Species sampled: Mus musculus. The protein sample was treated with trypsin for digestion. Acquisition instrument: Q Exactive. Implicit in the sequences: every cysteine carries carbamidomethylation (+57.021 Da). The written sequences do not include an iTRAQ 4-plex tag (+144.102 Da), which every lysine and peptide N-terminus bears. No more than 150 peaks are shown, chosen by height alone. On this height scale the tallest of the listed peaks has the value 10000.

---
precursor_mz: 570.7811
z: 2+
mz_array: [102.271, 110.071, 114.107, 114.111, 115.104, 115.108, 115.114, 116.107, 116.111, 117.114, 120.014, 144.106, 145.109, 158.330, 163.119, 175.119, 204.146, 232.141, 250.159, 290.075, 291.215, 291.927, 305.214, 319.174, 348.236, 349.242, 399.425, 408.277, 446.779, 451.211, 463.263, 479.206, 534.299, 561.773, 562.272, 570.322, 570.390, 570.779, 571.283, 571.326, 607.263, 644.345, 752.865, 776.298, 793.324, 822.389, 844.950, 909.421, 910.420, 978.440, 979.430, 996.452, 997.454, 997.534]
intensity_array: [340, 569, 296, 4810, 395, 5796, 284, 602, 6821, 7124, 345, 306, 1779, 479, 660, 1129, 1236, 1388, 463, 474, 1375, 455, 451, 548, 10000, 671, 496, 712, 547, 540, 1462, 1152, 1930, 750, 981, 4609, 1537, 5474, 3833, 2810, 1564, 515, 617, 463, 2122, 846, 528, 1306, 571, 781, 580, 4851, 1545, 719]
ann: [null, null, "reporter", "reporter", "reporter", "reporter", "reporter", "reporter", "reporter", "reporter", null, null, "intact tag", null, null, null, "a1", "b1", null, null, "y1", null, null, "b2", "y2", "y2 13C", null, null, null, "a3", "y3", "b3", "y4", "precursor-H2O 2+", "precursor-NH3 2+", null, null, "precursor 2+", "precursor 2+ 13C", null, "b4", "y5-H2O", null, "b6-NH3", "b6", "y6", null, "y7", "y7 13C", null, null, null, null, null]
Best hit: SSCQADGK (near certain)
Chemical formula: C39[13C]6H77N13[15N]2O17S
Calculated mass: 1139.5485 Da
Precursor error: -0.7 ppm
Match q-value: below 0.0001
Source protein: Zona pellucida sperm-binding protein 3 receptor (Zp3r, Q60736)
Protein positions: 396-403
Protein's organism: Mus musculus
Neutral mass: 1139.548 Da
Residues whose order the peaks leave open: none